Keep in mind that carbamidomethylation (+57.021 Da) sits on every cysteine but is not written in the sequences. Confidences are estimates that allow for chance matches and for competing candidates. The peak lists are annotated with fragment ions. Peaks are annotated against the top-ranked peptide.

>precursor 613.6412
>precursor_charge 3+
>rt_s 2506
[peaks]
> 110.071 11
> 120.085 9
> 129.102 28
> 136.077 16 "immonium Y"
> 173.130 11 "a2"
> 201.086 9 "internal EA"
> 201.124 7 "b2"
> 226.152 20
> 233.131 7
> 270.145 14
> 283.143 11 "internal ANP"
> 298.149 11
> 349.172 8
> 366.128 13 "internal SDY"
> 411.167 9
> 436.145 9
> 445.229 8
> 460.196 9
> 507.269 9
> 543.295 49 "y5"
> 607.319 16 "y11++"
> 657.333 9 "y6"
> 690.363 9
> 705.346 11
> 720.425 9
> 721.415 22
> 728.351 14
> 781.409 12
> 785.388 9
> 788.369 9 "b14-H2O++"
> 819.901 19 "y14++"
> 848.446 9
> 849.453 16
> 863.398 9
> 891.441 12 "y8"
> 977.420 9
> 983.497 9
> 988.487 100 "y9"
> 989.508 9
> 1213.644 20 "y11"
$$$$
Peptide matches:
1) LSDYFPKPYANPEAAR | strong
Calculated mass: 1837.8999 Da
Precursor error: +1.0 ppm
Share of listed intensity explained: 50%
Observed mass: 1837.902 Da

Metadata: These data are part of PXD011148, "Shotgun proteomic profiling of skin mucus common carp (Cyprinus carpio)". Sample origin: Cyprinus carpio. Sample conditions: material: skin mucus; treatment: Ichthyophthirius multifiliis exposure by cohabitation; time: 9 days post-exposure; group: exposed 9 days. Protease for the digest: trypsin. The data come from TripleTOF 5600.